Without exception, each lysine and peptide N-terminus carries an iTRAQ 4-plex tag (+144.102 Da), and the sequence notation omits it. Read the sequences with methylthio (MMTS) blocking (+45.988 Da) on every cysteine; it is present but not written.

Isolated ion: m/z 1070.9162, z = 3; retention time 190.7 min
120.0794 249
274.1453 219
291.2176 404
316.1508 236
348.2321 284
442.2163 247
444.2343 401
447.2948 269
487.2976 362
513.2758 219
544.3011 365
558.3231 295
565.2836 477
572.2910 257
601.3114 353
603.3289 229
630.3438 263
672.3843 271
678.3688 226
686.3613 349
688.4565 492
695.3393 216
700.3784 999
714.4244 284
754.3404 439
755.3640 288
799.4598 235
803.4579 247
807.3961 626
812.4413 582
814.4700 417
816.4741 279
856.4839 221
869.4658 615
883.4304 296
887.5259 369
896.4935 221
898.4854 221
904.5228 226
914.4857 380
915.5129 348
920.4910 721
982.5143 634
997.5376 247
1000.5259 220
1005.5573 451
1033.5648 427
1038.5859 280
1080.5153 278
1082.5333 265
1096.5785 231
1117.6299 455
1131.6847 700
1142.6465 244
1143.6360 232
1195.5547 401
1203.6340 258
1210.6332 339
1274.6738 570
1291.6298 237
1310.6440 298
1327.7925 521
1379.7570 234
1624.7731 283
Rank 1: EYQLELISTAPTVIYQVITTDGQVLK
Match probability: 0.90
Monoisotopic mass: 3209.7679 Da | Precursor mass error: -12.8 ppm | Bonds covered: 9 of 25 | Organism: Acidithiobacillus ferrooxidans | Precursor neutral mass: 3209.727 Da | Residues the ladder does not order: E1-Q3, S8-I18, T20-D21, G22-L25
Marked peaks:
291.2176: y1
565.2836: b3
678.3688: b4
688.4565: y5
807.3961: b5
904.5228: y7
920.4910: b6
1005.5573: y8
1033.5648: b7
1203.6340: b9-H2O
1274.6738: b10-H2O
1327.7925: y11-H2O

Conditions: Sample species: Acidithiobacillus ferrooxidans ATCC 53993. The sample: strain: ATCC 53993; material: cells; itraq mix: control (114), adapted to 100 mM CdSO4 (115), 60 min shock in 75 mM CdSO4 (116). The digesting enzyme was trypsin. Mass spectrometer used: TripleTOF 5600.